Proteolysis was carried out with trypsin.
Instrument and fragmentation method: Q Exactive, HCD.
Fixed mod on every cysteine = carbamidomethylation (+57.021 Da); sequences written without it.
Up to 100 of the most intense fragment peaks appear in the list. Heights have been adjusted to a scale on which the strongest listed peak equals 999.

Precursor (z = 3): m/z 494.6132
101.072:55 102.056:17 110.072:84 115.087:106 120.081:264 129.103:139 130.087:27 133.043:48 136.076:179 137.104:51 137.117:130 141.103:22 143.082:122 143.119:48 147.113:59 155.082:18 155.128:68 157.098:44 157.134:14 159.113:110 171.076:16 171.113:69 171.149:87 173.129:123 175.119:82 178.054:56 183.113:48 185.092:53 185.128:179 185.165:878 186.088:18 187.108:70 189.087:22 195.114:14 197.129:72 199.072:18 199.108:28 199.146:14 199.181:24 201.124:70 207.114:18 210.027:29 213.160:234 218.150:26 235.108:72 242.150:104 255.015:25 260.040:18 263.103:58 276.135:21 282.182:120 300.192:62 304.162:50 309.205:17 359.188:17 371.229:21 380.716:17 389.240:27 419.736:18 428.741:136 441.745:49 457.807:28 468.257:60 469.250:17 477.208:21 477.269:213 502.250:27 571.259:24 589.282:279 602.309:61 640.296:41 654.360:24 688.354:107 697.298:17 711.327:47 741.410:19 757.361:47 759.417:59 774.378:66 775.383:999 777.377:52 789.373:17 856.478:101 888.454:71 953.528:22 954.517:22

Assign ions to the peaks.
H immonium = 110.072; a2 = 115.087; y1-H2O = 137.117; b2 = 143.082; y1 = 155.128; b3 = 242.150; y3-H2O = 371.229; y3 = 389.240; y8-H2O 2+ = 419.736; y8 2+ = 428.741; y9-H2O 2+ = 468.257; y9 2+ = 477.269; y7-H2O = 741.410; y7 = 759.417; y8 = 856.478; y9 = 953.528

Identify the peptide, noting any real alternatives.
AAVVTSPPPTTAPHK[Label:13C(6)15N(2)]
Confidence: almost certain, 99%